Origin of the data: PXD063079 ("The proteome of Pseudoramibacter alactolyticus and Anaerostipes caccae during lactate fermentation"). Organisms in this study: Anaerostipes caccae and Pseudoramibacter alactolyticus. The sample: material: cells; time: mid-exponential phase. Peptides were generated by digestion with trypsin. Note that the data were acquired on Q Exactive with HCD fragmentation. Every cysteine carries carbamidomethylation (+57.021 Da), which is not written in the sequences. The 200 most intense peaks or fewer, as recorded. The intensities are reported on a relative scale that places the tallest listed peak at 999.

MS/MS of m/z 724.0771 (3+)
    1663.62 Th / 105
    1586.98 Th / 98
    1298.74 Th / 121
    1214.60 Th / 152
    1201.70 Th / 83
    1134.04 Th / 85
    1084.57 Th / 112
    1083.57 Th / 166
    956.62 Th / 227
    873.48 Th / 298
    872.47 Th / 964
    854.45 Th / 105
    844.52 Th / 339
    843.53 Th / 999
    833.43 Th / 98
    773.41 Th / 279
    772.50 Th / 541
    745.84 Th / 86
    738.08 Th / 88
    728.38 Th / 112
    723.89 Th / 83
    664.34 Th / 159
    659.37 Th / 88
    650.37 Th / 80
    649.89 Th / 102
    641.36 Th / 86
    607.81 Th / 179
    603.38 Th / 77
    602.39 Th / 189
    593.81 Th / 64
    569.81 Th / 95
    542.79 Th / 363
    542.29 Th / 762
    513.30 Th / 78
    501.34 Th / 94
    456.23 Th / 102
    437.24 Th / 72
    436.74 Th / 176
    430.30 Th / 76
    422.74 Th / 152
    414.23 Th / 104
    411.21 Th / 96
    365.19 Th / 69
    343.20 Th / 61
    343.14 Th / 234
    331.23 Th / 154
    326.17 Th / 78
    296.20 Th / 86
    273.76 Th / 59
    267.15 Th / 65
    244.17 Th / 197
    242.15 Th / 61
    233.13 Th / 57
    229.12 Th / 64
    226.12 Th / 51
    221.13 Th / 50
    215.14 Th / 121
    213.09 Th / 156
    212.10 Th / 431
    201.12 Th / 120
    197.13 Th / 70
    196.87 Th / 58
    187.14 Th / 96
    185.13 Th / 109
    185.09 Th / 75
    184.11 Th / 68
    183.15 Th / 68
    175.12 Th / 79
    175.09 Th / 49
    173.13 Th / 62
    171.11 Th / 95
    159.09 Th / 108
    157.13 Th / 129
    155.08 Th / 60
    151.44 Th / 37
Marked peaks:
* 157.13 = int(IA-28)
* 171.11 = int(VA)
* 184.11 = int(PN-28)
* 185.13 = int(IA)
* 187.14 = a2
* 197.13 = b2-18
* 201.12 = y2-17
* 212.10 = int(PN)
* 215.14 = b2
* 242.15 = int(IAG)
* 296.20 = b3-18
* 331.23 = y3
* 343.14 = int(PNM)
* 430.30 = y4
* 436.74 = b8^2
* 437.24 = b8^2 M+1
* 501.34 = y5
* 542.29 = b10^2
* 542.79 = b10^2 M+1
* 602.39 = y6
* 607.81 = b11^2
* 641.36 = b6-18
* 649.89 = y13^2
* 659.37 = b6
* 664.34 = b12^2
* 728.38 = b14^2
* 772.50 = y8
* 773.41 = b7
* 843.53 = y9
* 854.45 = b8-18
* 872.47 = b8
* 873.48 = b8 M+1
* 956.62 = y10
* 1083.57 = b10
* 1084.57 = b10 M+1
* 1201.70 = y12
* 1214.60 = b11
* 1298.74 = y13
Peptide call: ITVAHHNVPNMIAGITAVLAK (near certain)
Calculated monoisotopic mass: 2169.2092 Da
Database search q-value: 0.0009
From protein: D-3-phosphoglycerate dehydrogenase (pdxB, E6MGE4)